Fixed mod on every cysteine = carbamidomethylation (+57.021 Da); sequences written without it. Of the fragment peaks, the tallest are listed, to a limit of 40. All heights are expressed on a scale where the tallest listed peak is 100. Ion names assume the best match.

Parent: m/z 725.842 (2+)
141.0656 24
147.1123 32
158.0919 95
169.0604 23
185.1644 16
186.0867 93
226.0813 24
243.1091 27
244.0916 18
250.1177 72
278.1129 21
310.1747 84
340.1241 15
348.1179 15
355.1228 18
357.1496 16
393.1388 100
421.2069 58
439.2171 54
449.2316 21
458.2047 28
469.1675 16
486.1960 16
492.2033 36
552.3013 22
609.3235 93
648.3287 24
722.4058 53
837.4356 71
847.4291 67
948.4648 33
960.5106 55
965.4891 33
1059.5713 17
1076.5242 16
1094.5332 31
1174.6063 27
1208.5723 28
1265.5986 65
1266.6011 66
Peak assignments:
| m/z | ion |
|---|---|
| 147.1123 | y1 |
| 310.1747 | y2 |
| 439.2171 | y3 |
| 552.3013 | y4 |
| 609.3235 | y5 |
| 722.4058 | y6 |
| 837.4356 | y7 |
| 965.4891 | y8 |
| 1094.5332 | y9 |
| 1208.5723 | y10 |
| 1265.5986 | y11 |
| 186.0867 | b2 |
| 243.1091 | b3 |
| 357.1496 | b4 |
| 486.1960 | b5 |
| 421.2069 | y3-H2O |
| 948.4648 | y8-NH3 |
| 1076.5242 | y9-H2O |
| 169.0604 | b2-NH3 |
| 226.0813 | b3-NH3 |
| 340.1241 | b4-NH3 |
| 469.1675 | b5-NH3 |
| 158.0919 | a2 |
| 244.0916 | internal NE |
| 1266.6011 | y11 M+1 |
Best candidate: NAGNEQDLGIQ[+0.9840]YK
Reliability: high, 99%
Other candidates: none
PTMs: deamidation on Q11; Chemical formula: C61H95N17O24; Calculated monoisotopic mass: 1449.6736 Da; Matched intensity: 67%; Bond coverage: 11 of 12; Protein match: Catenin alpha-1 (CTNNA1, P35221); Protein positions: 166-178; Neutral mass: 1449.669 Da; Order not fixed by the main ion series: N1-A2

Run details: Species of origin: Homo sapiens. Recorded for this sample: strain: U2OS; material: whole cell lysate; method: SILAC (light vs heavy arginine), Q Exactive Top10 DDA. Proteolysis: trypsin. MS/MS fragmentation: HCD.